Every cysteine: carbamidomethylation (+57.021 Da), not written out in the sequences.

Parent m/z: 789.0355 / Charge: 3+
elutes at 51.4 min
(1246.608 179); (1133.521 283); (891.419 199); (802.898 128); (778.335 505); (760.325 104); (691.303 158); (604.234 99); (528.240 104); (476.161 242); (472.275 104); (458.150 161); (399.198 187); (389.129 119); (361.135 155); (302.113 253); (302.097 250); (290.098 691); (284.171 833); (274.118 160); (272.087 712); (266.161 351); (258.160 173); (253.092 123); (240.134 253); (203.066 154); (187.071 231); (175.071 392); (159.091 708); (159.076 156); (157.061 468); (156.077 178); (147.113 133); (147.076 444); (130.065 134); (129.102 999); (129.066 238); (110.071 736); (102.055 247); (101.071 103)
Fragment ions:
y(1)-H2O: 129.10
y(2): 284.17
immonium H: 110.07
b(3)-H2O: 272.09
immonium W: 159.09
b(3): 290.10
y(6): 778.34
b(2)-H2O: 157.06
a(2): 147.08
b(2): 175.07
y(2)-H2O: 266.16
y(9): 1133.52
internal-DW: 302.11
internal-DAD: 302.10
immonium E: 102.06
b(5): 476.16
internal-DA: 187.07
y(7): 891.42
y(3): 399.20
y(10): 1246.61
b(5)-H2O: 458.15
internal-DW-CO: 274.12
y(5): 691.30
internal-DA-CO: 159.08
b(4): 361.14
internal-SD: 203.07
y(1): 147.11
y(13)++: 802.90
internal-DH: 253.09
internal-SDAD: 389.13
y(4): 528.24
internal-TEKL: 472.28
y(6)-H2O: 760.33
immonium Q: 101.07
Best candidate: SSDADWVTEKLNQISYEDHK
Conf.: 99%
Modified residues: none
Error: -1.0 ppm
Bonds covered: 14 of 19
Neutral mass: 2364.085 Da
Order taken from the database: W6-V7, T8-K10, N12-Q13

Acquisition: Material from Mus musculus was analysed. Sample details: strain: CD1; material: plasma; extract: heparin-bound fraction; health: normal pancreas. The proteins were cleaved with trypsin. What were the spectra measured on? Q Exactive.